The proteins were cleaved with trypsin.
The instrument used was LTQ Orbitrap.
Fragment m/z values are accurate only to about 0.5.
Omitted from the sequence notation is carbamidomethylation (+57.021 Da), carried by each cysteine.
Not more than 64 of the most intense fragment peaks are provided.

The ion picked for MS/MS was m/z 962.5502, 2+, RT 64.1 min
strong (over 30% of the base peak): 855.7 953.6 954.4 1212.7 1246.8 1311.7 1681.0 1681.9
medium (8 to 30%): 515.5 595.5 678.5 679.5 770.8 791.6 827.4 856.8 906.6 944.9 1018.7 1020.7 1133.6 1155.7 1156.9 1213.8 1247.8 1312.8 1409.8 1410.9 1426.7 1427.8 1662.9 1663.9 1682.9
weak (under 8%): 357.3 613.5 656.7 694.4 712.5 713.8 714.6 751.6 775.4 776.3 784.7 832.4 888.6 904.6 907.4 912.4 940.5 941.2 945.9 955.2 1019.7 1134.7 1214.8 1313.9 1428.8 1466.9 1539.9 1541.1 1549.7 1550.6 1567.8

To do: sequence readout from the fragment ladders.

The neutral mass calculated from the precursor m/z 962.5502 and charge 2+ is 1923.086 Da.

y ions read from the C-terminal end; the starting point is water plus a proton (19.018):
y(n) 515.5: +496.5 = a gap that this step does not resolve
y(n) 678.5: +163.0 = Y
y(n) 791.6: +113.1 = L/I
y(n) 904.6: +113.0 = L/I
y(n) 1018.7: +114.1 = N
y(n) 1155.7: +137.0 = H
y(n) 1212.7: +57.0 = G
y(n) 1311.7: +99.0 = V
y(n) 1426.7: +115.0 = D
Last y ion to MH+: 497.4 = a gap that this step does not resolve

b series | from N-terminus | start H+ (1.007):
b(n) 613.5: +612.5 = a gap that this step does not resolve
b(n) 712.5: +99.0 = V
b(n) 906.6: +194.1 = possibly G + H, or P + P (order not shown)
b(n) 1020.7: +114.1 = N
b(n) 1133.6: +112.9 = L/I
b(n) 1246.8: +113.2 = L/I
b(n) 1409.8: +163.0 = Y
b(n) 1466.9: +57.1 = G
b(n) 1567.8: +100.9 = T
b(n) 1681.0: +113.2 = L/I
MH+ - H2O - last b ion: 225.1 = possibly K/Q + P (order not shown)

Reading, N- to C-terminus: [gap 497.4]DVGHNLLYGTL[gap 225.1] (unresolved stretches are given as masses). L is written for L/I.

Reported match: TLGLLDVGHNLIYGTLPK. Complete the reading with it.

- TLGLL: calculated 497.321, observed 497.4
- PK: calculated 225.148, observed 225.1
Peptide mass: 1923.083 Da (calculated).

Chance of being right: 0.99
Labelled peaks:
- 515.5: y5
- 678.5: y6
- 791.6: y7
- 904.6: y8
- 1018.7: y9
- 1155.7: y10
- 1212.7: y11
- 1311.7: y12
- 1426.7: y13
- 770.8: y14^2
- 827.4: y15^2
- 855.7: y16^2
- 613.5: b6
- 712.5: b7
- 906.6: b9
- 1020.7: b10
- 1133.6: b11
- 1246.8: b12
- 1409.8: b13
- 1466.9: b14
- 1567.8: b15
- 1681.0: b16
- 595.5: b6-H2O
- 694.4: b7-H2O
- 751.6: b8-H2O
- 888.6: b9-H2O
- 953.6: p-H2O^2
- 679.5: y6 M+1
- 1019.7: y9 M+1
- 1134.7: b11 M+1
- 1213.8: y11 M+1
- 1247.8: b12 M+1
- 1312.8: y12 M+1
- 1410.9: b13 M+1
- 1427.8: y13 M+1
- 1681.9: b16 M+1